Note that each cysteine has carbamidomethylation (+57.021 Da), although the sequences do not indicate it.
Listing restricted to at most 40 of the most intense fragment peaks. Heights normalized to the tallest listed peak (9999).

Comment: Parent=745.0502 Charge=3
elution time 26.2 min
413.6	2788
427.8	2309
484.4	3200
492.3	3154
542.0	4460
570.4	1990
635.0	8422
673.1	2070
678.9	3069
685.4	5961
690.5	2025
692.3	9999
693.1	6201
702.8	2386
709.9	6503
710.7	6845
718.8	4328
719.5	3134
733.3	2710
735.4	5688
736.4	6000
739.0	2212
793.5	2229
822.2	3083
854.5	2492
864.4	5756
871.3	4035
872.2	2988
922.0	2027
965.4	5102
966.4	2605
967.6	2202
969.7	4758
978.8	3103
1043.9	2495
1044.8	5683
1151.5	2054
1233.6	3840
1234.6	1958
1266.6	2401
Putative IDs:
* GAAPVHHAIIDGETESGVTIMK [secure]
Elemental formula: C96H157N27O32S | Mass error: +3.5 ppm | Bond coverage: 14 of 21 | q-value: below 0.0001 | From protein: Methionyl-tRNA formyltransferase (fmt, A0ABT5ULJ6) | Position in protein: 119-140 | Species: Eubacterium limosum | Neutral mass: 2232.129 Da | Order not shown by the fragments: G1-A2, P4-I9, M21-K22
Peak annotations:
mz,ion
427.8,b_9^2
484.4,b_10^2
492.3,y_4
542.0,b_11^2
570.4,b_12^2
635.0,b_13^2
678.9,y_19^3
685.4,b_14^2
690.5,y_13^2
702.8,y_20^3
735.4,y_7
739.0,parent-H2O^3
793.5,b_16^2
822.2,b_17^2
854.5,b_9
864.4,y_8
871.3,b_18^2
922.0,b_19^2
965.4,y_9
966.4,y_9 isotope
978.8,b_20^2
1043.9,b_21^2 or y_20-H2O^2
1151.5,y_11
1266.6,y_12

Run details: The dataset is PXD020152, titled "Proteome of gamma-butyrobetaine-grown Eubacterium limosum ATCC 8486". Sample source (organism): Eubacterium limosum. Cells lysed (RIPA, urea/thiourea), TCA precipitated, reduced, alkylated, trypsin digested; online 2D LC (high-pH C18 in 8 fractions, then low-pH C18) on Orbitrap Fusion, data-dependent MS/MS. Recorded for this sample: strain: ATCC 8486; genome: CP019962.1; material: cells; treatment: gamma-butyrobetaine as growth substrate; dose: 50 mM; medium: defined anaerobic low salt medium. The protein sample was treated with trypsin for digestion. These spectra were measured on Orbitrap Fusion. Expect fragment mass errors of up to 0.5 m/z.